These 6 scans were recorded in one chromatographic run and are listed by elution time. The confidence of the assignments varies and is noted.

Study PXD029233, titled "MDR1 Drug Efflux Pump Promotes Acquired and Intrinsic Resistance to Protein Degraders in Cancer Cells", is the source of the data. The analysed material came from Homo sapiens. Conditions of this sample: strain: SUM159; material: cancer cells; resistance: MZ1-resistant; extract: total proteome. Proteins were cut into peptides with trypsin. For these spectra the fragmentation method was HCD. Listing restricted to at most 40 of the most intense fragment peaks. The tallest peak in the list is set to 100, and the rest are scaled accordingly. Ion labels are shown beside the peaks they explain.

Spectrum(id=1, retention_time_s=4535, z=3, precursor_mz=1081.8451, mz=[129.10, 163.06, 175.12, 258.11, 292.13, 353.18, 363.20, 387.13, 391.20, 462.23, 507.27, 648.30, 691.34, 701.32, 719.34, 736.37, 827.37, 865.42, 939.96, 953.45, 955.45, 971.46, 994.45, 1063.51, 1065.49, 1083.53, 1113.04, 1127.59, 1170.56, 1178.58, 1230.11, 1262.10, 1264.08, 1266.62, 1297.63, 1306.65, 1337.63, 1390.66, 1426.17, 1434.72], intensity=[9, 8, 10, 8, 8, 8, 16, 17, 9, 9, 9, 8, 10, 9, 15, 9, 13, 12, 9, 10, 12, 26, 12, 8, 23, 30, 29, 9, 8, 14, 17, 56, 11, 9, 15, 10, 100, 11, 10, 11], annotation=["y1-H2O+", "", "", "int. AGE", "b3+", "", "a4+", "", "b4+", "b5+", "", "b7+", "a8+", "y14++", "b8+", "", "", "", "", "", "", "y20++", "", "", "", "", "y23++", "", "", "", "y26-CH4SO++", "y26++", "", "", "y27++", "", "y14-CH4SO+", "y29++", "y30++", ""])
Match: FSGVAGEAPSNPSVPVAVSSGPGRGDADSHASM(+15.99)K at M+2 (0.50); FSGVAGEAPSNPSVPVAVSSGP(+15.99)GRGDADSHASMK at M+2 (0.05); something unlisted (0.45)
The site of the modification is ambiguous.

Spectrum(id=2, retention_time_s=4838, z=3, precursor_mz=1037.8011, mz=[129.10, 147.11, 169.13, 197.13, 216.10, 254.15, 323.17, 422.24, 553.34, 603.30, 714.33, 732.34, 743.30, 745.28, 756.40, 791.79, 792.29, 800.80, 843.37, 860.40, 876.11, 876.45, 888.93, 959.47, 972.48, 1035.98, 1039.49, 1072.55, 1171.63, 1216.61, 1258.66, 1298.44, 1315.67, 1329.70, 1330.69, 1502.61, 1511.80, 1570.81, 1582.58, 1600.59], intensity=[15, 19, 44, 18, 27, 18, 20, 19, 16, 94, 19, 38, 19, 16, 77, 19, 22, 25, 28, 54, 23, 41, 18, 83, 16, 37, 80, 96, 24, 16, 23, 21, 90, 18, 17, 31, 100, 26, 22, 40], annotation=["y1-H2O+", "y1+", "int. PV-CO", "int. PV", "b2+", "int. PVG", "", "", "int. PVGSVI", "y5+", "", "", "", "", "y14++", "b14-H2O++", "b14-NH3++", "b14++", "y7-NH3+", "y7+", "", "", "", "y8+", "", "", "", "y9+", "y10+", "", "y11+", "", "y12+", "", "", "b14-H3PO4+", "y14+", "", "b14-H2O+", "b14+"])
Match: SQSSERGNDQES(+79.97)SQPVGSVIVQEPTEEK (0.50); SQS(+79.97)SERGNDQESSQPVGSVIVQEPTEEK (0.15); SQSS(+79.97)ERGNDQESSQPVGSVIVQEPTEEK (0.10); something unlisted (0.25)
The site of the modification is ambiguous.

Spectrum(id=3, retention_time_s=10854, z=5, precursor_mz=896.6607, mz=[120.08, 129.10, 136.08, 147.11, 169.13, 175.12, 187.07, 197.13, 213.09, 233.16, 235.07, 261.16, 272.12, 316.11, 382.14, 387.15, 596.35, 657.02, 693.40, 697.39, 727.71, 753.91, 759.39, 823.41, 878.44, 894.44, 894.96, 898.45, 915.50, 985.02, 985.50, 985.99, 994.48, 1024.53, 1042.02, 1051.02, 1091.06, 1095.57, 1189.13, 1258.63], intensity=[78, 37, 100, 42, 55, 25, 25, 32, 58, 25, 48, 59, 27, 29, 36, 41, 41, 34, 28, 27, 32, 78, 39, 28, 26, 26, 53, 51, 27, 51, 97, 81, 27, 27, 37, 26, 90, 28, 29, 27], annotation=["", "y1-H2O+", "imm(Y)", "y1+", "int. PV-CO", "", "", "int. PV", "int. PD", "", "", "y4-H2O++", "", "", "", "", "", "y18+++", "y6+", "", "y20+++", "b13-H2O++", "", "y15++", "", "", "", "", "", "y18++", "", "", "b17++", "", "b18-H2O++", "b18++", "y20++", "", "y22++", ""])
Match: EPILNIHDLTQIHSDM(+15.99)NLPVPDPILLTNSHDGLDGPTYKK at M+2 (0.55); something unlisted (0.45)

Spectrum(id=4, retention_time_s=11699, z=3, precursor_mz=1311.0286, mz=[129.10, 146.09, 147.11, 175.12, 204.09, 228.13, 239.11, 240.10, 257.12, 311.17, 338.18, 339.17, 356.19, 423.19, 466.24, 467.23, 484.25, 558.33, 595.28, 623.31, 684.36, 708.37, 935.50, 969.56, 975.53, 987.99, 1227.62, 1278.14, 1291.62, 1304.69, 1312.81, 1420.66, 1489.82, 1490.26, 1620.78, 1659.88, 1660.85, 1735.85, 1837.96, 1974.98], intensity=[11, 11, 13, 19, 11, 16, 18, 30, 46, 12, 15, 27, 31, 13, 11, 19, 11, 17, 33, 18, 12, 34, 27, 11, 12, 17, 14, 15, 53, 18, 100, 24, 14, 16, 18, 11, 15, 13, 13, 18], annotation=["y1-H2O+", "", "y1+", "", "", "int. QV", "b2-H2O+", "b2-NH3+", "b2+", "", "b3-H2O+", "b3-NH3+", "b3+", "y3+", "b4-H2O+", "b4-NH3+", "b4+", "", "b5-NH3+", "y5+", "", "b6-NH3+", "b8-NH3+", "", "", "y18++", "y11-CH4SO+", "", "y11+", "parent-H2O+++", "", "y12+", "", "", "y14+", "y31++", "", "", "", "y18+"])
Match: QQVQQLQVLLLQAHGGTLPGSITVEPSENLQSLM(+15.99)EK at M+1 (0.75); QQVQQ(+0.98)LQVLLLQAHGGTLPGSITVEPSENLQSLM(+15.99)EK (0.05); QQVQQLQVLLLQ(+0.98)AHGGTLPGSITVEPSENLQSLM(+15.99)EK (0.05)
A deamidated peptide is hard to tell from a heavier isotope of the unmodified one.
Protein: Chromosome-associated kinesin KIF4A (KIF4A, O95239)

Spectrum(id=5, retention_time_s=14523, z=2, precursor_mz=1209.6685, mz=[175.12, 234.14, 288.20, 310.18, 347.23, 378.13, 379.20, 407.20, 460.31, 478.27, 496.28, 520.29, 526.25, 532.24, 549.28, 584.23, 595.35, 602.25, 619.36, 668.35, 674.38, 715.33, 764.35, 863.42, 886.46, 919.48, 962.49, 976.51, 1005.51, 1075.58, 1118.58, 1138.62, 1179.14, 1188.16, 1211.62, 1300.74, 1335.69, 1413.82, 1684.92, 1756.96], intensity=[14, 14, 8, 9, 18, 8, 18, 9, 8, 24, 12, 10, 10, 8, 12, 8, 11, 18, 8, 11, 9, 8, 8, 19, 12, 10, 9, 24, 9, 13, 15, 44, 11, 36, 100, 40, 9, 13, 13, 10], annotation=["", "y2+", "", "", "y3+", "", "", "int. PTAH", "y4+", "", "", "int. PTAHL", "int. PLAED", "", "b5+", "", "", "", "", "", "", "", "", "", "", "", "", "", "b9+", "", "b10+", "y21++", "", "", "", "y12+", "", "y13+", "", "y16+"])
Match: (+43.01)-VPTAHLEDVLPLAEDITTILSK (0.35); something unlisted (0.65)

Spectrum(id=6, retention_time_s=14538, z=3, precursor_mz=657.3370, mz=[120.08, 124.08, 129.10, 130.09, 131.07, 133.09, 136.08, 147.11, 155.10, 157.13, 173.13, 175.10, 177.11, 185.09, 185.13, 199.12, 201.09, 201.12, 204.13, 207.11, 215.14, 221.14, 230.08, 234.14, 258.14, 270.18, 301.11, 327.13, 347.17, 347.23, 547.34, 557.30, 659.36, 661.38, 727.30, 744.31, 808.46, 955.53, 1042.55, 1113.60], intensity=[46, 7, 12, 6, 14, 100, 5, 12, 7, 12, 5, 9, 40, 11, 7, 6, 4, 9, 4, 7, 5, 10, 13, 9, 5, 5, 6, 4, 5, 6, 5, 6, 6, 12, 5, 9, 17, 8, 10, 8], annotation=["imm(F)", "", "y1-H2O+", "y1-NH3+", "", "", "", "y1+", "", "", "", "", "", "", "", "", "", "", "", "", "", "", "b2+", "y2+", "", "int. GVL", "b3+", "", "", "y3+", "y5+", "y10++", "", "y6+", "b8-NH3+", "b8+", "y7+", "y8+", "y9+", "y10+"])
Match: NN(+0.98)AASEGVLASFFNSLLSK (0.55); N(+0.98)NAASEGVLASFFNSLLSK (0.45)
The site of the modification is ambiguous.
Protein: Cytoplasmic dynein 1 light intermediate chain 2 (DYNC1LI2, O43237)